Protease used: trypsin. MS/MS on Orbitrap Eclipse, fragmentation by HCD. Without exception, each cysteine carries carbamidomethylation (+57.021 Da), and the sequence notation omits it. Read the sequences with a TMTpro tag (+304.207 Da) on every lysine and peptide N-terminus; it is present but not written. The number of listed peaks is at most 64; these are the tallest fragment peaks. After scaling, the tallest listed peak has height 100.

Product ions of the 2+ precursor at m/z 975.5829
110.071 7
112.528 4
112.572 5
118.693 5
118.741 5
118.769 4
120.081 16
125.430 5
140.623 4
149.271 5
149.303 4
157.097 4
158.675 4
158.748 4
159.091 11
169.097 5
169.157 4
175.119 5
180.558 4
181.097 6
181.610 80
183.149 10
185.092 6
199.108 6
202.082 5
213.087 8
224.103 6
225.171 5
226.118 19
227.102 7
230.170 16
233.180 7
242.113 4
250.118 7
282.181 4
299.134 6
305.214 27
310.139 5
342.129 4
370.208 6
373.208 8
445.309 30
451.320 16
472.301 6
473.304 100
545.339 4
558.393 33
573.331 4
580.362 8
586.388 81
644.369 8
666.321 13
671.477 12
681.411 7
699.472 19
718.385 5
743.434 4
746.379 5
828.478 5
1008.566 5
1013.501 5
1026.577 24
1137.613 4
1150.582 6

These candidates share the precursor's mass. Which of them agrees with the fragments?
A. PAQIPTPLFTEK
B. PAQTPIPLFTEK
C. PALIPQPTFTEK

Selected: C, PALIPQPTFTEK.

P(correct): 99%
Explained peaks: 120.08 F immonium | 181.10 int. PT-H2O | 199.11 int. PT | 226.12 int. PQ | 305.21 tag ion | 445.31 a2 | 451.32 y1 | 473.30 b2 | 558.39 a3 | 580.36 y2 | 586.39 b3 | 671.48 a4 | 681.41 y3 | 699.47 b4 | 828.48 y4 | 1008.57 y6-H2O | 1026.58 y6 | 1137.61 y7-NH3